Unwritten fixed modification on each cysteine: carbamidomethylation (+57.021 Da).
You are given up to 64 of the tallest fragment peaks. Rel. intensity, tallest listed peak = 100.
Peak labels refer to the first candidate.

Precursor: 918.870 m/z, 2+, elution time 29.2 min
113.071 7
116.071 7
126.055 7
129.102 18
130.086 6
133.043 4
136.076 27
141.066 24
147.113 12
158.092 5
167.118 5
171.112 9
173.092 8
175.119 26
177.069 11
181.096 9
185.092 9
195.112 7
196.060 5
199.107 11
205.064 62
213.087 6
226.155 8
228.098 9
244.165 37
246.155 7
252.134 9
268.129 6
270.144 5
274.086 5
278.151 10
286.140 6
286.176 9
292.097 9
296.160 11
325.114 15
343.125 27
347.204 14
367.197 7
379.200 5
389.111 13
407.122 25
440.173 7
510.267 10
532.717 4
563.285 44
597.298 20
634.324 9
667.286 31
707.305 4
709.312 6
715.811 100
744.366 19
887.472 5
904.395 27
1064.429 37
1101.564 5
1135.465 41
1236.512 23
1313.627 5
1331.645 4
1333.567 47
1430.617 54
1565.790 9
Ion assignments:
- y1+, 175.119
- y2+, 246.155
- y3+, 347.204
- y4+, 510.267
- y5+, 597.298
- y6+, 744.366
- y7+, 904.395
- y8+, 1064.429
- y8++, 532.717
- y9+, 1135.465
- y10+, 1236.512
- y11+, 1333.567
- y11++, 667.286
- y12+, 1430.617
- y12++, 715.811
- b2+, 205.064
- b3+, 292.097
- b4+, 407.122
- y1-NH3+, 158.092
- y12-NH3++, 707.305
- b2-CH4SO+, 141.066
- b3-CH4SO+, 228.098
- b3-H2O+, 274.086
- b4-CH4SO+, 343.125
- b4-H2O+, 389.111
- b8-CH4SO+, 709.312
- a2+, 177.069
- int(PP-CO), 167.118
- int(PT-CO), 171.112
- int(TA), 173.092
- int(PT-H2O), 181.096
- int(DP-CO), 185.092
- int(PP), 195.112
- int(PT), 199.107
- int(DP), 213.087
- int(PTA-H2O), 252.134
- int(PTA), 270.144
- int(PPT-H2O), 278.151
- int(PPT), 296.160
- int(PPTA), 367.197
- immonium C(cam), 133.043
- immonium Y, 136.076
Likeliest peptide: M[Oxidation]GSDPPTACCFSYTAR [confident]
Mods: oxidation on M1; Molecular formula: C75H113N21O27S3; Calculated mass: 1835.7277 Da; Observed mass: 1835.725 Da; Order not fixed by the main ion series: M1-G2

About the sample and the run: Source species: Homo sapiens. Sample conditions: material: PBMC supernatant (secretome). Fragmentation type: HCD.